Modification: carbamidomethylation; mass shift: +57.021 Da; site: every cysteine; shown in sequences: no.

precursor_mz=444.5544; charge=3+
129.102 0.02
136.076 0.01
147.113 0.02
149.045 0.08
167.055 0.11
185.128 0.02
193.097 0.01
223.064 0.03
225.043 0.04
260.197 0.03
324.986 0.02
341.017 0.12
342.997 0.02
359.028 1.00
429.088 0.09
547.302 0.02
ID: AQGYQVHHYTK
Confidence: 60%
Fragment annotation:
129.102 0.02 [y1-H2O]
136.076 0.01 [imm(Y)]
147.113 0.02 [y1]
149.045 0.08 [n/a]
167.055 0.11 [n/a]
185.128 0.02 [n/a]
193.097 0.01 [n/a]
223.064 0.03 [n/a]
225.043 0.04 [n/a]
260.197 0.03 [n/a]
324.986 0.02 [n/a]
341.017 0.12 [n/a]
342.997 0.02 [n/a]
359.028 1.00 [n/a]
429.088 0.09 [n/a]
547.302 0.02 [n/a]

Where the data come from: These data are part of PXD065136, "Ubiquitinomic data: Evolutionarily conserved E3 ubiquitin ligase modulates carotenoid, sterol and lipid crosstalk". The sample was sourced from Phaffia rhodozyma. Conditions of this sample: strain: CBS 6938; genotype: wild type; material: cells; time: 12 h culture; extract: K-ε-GG ubiquitin remnant peptide enrichment. Proteins were digested with trypsin. The peptide ions were fragmented by HCD; the mass spectrometer was Q Exactive HF-X.